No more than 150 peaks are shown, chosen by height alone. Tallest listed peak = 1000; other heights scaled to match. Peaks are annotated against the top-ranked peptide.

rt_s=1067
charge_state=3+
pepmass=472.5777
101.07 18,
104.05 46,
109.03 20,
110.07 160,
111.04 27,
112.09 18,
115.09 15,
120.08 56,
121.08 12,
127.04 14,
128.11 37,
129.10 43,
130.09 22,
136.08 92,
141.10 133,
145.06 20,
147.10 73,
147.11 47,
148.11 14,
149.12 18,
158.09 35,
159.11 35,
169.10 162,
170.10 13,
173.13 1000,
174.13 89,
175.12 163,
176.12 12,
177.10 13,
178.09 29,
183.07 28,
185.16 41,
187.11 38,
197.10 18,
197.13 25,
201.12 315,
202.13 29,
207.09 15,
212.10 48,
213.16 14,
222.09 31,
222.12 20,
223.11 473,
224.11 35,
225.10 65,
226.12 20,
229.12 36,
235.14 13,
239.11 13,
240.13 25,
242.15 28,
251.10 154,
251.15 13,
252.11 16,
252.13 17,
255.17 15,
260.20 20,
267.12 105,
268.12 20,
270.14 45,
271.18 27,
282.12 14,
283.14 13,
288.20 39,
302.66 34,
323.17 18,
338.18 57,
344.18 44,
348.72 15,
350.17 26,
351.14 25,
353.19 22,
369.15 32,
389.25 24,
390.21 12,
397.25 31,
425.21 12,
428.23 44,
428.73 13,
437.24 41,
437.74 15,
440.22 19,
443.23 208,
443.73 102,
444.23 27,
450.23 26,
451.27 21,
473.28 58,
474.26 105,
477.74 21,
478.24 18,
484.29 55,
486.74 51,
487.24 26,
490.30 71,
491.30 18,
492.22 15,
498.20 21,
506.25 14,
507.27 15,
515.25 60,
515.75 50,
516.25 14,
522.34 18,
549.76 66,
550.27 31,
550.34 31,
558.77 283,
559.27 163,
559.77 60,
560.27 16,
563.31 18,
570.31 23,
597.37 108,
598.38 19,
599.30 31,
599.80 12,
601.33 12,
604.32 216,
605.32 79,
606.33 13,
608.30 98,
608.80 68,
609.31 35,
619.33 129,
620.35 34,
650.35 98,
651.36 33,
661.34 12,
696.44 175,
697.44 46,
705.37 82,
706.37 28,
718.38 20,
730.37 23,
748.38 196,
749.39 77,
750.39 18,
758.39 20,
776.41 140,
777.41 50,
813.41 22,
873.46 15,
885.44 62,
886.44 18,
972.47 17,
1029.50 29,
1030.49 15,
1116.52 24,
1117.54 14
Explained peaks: 173.13: a2, 201.12: b2, 558.77: y10 2+, 443.23: y7 2+, 748.38: y6, 175.12: y1, 559.27: y10 2+ 13C, 110.07: immonium H, 619.33: y5, 443.73: y7 2+ 13C, 608.30: y11 2+, 174.13: a2 13C, 749.39: y6 13C, 490.30: y4, 608.80: y11 2+ 13C, 549.76: y10-H2O 2+, 225.10: internal SH, 885.44: y7, 559.77: y10 2+ 13C2, 515.25: y9 2+, 486.74: y8 2+, 515.75: y9 2+ 13C, 185.16: internal LV-CO, 288.20: y2, 187.11: internal VS, 609.31: y11 2+ 13C2, 158.09: y1-NH3, 159.11: internal VS-CO, 369.15: internal SGSH, 550.27: y10-H2O 2+ 13C, 599.30: y11-H2O 2+, 1029.50: y9, 202.13: b2 13C, 271.18: y2-NH3, 444.23: y7 2+ 13C2, 487.24: y8 2+ 13C, 389.25: y3, 1116.52: y10, 730.37: y6-H2O, 477.74: y8-H2O 2+, 145.06: internal SG, 491.30: y4 13C, 197.10: internal SH-CO, 886.44: y7 13C, 478.24: y8-H2O 2+ 13C, 750.39: y6 13C2, 112.09: immonium R-NH3, 972.47: y8, 560.27: y10 2+ 13C3, 207.09: internal SH-H2O, 213.16: internal LV, 282.12: internal GSH, 506.25: y9-H2O 2+, 516.25: y9 2+ 13C2, 601.33: y5-H2O, 599.80: y11-H2O 2+ 13C, 176.12: y1 13C
Candidate: SLVSGSHEETTLR
Match confidence: 99%
Molecular formula: C58H98N18O23
Calculated mass: 1414.7052 Da
Mass error: +4.3 ppm
Bonds covered: 11 of 12
Protein match: Uncharacterized protein (CHLRE_08g364000v5, A0A2K3DGQ3)
Organism: Chlamydomonas reinhardtii
Measured neutral mass: 1414.711 Da
Residues whose order the peaks leave open: S1-L2
Probably mixed in: APATPNAFR, 2+, precursor 472.75. Ions: 169.10: b2, 240.13: b3, 507.27: y4, 604.32: y5, 705.37: y6, 776.41: y7, 873.46: y8

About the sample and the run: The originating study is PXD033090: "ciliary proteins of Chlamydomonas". Biological source: Chlamydomonas reinhardtii. Cilia isolated by pH shock deciliation and sucrose gradient; RIPA lysis, acetone precipitation, reduction/alkylation, trypsin digestion in SDC; nano-LC C18 (EASY-nLC1200) on Q Exactive HF-X, DDA top 20 HCD; label-free quantification. Conditions of this sample: strain: 21gr (CC-1690, mt+); genotype: wild type; material: cilia. The peptides come from proteins digested with trypsin. Fragmentation method: HCD.